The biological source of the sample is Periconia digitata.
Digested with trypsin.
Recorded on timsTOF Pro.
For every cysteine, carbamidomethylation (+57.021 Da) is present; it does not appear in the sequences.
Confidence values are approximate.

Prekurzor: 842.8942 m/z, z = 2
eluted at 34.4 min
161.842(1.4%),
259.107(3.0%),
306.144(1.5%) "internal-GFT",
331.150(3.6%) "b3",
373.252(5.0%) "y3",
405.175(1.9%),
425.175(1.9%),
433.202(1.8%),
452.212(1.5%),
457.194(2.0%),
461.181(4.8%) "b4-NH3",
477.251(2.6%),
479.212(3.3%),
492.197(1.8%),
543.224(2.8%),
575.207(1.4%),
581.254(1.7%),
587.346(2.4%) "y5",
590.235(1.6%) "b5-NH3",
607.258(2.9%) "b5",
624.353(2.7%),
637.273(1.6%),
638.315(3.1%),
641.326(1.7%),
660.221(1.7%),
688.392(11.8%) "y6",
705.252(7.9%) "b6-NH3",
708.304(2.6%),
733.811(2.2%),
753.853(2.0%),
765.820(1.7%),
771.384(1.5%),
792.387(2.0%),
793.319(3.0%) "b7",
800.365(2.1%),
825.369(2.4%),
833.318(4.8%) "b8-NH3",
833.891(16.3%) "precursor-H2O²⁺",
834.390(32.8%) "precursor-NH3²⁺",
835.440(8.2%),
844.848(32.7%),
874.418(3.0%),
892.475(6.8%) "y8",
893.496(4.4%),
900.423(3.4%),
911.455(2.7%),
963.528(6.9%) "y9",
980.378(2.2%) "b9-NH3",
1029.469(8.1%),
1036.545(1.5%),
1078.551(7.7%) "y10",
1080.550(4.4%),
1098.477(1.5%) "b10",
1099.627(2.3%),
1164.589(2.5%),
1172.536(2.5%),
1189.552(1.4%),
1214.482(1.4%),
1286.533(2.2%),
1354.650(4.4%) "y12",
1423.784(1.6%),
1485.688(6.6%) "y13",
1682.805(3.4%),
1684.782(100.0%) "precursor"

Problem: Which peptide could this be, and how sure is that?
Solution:
1) QAMFEDAGFTDVVVR - 99%

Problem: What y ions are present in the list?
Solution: y3, y5, y6, y8, y9, y10, y12 and y13.

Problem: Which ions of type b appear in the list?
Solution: b3, b5, b7 and b10.